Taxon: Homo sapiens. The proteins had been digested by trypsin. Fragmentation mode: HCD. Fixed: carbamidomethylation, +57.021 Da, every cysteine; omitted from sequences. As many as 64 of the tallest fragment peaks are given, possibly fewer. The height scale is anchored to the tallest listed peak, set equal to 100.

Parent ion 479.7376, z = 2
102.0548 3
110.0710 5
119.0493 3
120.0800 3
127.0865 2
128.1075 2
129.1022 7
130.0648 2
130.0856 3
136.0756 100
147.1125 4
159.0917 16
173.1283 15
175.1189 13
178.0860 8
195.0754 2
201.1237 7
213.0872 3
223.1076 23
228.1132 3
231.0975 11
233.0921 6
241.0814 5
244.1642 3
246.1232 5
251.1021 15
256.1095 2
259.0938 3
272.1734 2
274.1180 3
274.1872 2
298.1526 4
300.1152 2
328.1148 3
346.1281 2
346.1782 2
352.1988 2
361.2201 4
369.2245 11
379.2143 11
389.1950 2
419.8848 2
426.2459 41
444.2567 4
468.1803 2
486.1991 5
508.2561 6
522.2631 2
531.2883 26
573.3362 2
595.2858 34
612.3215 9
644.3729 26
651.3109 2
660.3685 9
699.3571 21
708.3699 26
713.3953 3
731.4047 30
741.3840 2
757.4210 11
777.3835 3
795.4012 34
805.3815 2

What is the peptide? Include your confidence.
1. YSLSM(ox)SVR	99%

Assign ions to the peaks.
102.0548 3 ?
110.0710 5 ?
119.0493 3 ?
120.0800 3 ?
127.0865 2 ?
128.1075 2 ?
129.1022 7 ?
130.0648 2 ?
130.0856 3 ?
136.0756 100 immonium Y
147.1125 4 ?
159.0917 16 ?
173.1283 15 int SL-CO
175.1189 13 y1
178.0860 8 ?
195.0754 2 ?
201.1237 7 int SL
213.0872 3 ?
223.1076 23 a2
228.1132 3 ?
231.0975 11 ?
233.0921 6 b2-H2O
241.0814 5 ?
244.1642 3 ?
246.1232 5 ?
251.1021 15 b2
256.1095 2 ?
259.0938 3 ?
272.1734 2 ?
274.1180 3 ?
274.1872 2 y2
298.1526 4 ?
300.1152 2 ?
328.1148 3 ?
346.1281 2 ?
346.1782 2 b3-H2O
352.1988 2 ?
361.2201 4 y3
369.2245 11 ?
379.2143 11 ?
389.1950 2 y7-H2O++
419.8848 2 ?
426.2459 41 ?
444.2567 4 y4-CH4SO
468.1803 2 ?
486.1991 5 ?
508.2561 6 y4
522.2631 2 ?
531.2883 26 y5-CH4SO
573.3362 2 ?
595.2858 34 y5
612.3215 9 ?
644.3729 26 y6-CH4SO
651.3109 2 ?
660.3685 9 ?
699.3571 21 ?
708.3699 26 y6
713.3953 3 ?
731.4047 30 y7-CH4SO
741.3840 2 ?
757.4210 11 ?
777.3835 3 y7-H2O
795.4012 34 y7
805.3815 2 ?

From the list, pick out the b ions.
b2.

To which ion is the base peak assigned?
Peak at m/z 136.0756, assigned immonium Y: the immonium ion of tyrosine.